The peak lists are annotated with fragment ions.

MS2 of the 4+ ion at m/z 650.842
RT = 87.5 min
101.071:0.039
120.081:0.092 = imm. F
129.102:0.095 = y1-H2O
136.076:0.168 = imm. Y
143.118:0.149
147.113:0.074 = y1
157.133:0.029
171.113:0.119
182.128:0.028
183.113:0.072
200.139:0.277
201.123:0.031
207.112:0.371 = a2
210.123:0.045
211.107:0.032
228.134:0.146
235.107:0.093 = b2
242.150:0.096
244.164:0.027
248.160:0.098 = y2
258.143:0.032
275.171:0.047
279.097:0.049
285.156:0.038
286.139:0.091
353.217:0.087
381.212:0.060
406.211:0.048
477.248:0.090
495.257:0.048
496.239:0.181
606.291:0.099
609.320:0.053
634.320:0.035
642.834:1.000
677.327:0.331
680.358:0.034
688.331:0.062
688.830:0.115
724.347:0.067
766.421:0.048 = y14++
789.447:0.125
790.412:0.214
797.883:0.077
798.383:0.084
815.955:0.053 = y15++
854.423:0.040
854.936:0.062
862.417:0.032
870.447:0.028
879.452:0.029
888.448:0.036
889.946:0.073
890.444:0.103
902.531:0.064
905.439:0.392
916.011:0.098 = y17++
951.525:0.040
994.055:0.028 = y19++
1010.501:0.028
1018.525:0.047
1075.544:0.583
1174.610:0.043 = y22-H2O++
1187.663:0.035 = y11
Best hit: SFYDTGVSLVTDKPVSGVK(cam)SIDTK
Conf.: less likely
Other contenders: -
Measured neutral mass: 2599.339 Da

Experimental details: The proteins had been digested by trypsin. Instrument = Orbitrap Exploris 480; fragmentation = HCD.